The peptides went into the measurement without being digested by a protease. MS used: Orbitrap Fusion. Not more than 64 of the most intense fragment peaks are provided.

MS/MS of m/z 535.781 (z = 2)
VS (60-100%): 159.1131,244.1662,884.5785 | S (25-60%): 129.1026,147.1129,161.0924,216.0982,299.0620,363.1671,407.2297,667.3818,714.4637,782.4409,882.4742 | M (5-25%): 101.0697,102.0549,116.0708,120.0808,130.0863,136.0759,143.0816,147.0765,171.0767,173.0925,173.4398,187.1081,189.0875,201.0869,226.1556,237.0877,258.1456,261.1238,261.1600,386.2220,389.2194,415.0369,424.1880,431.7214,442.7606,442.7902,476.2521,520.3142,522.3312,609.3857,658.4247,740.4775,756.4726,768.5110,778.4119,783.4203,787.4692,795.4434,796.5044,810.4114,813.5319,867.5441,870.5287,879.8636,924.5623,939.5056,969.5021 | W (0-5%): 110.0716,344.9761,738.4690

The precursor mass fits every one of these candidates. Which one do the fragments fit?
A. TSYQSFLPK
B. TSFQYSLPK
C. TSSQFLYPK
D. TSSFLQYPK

Candidate C. Matched b and y ions stand at 5 for A, 5 for B, 9 for C and 7 for D.

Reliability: 0.99
Assigned peaks: 147.1129 = y1 +K; 244.1662 = y2 +P; 407.2297 = y3 +Y; 520.3142 = y4 +L; 667.3818 = y5 +F; 795.4434 = y6 +Q; 882.4742 = y7 +S; 969.5021 = y8 +S; 189.0875 = b2 +TS; 129.1026 = y1-18; 130.0863 = y1-17; 226.1556 = y2-18; 389.2194 = y3-18; 778.4119 = y6-17; 476.2521 = y8-18^2; 171.0767 = b2-18; 161.0924 = a2; 363.1671 = int. SQF; 101.0697 = imm. Q; 120.0808 = imm. F; 136.0759 = imm. Y
Apparently also in the isolation window: SVAVLRGIQK/2 at m/z 535.84, with 187.1081 = b2; 258.1456 = b3; 714.4637 = y6; 796.5044 = b8; 813.5319 = y7; 924.5623 = b9